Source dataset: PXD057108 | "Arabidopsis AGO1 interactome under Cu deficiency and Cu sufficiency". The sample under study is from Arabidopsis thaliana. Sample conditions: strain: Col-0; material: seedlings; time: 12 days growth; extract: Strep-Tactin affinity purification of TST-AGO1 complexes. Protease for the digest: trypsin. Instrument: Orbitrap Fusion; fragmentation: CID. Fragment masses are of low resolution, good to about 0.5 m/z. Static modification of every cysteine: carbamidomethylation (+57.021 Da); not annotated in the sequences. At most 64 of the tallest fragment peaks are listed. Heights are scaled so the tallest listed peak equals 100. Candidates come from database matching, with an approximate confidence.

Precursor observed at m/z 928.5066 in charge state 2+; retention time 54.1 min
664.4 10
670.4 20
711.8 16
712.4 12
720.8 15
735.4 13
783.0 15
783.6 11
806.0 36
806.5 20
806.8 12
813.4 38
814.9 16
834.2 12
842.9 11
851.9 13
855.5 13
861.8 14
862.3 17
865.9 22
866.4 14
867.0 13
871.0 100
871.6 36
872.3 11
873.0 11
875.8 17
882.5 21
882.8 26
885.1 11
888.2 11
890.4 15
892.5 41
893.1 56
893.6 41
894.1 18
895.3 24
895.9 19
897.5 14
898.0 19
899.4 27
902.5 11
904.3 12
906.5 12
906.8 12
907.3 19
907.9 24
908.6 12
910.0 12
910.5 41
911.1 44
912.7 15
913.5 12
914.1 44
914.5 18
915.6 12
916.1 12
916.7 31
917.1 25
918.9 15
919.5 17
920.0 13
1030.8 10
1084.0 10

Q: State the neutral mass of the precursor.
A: Mass (neutral) 1854.999 Da, computed as (m/z − 1.00728) × 2.

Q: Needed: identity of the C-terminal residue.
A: Lysine, symbol K.

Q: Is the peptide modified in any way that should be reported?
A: Nope.

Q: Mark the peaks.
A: {"664.4": "y6", "735.4": "y7", "806.0": "b15^2", "806.5": "b7-H2O", "871.0": "y16^2", "895.3": "b8", "919.5": "parent-H2O^2"}

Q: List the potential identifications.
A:
1) DGQTREHALLAFTLGVK (confidence 95%)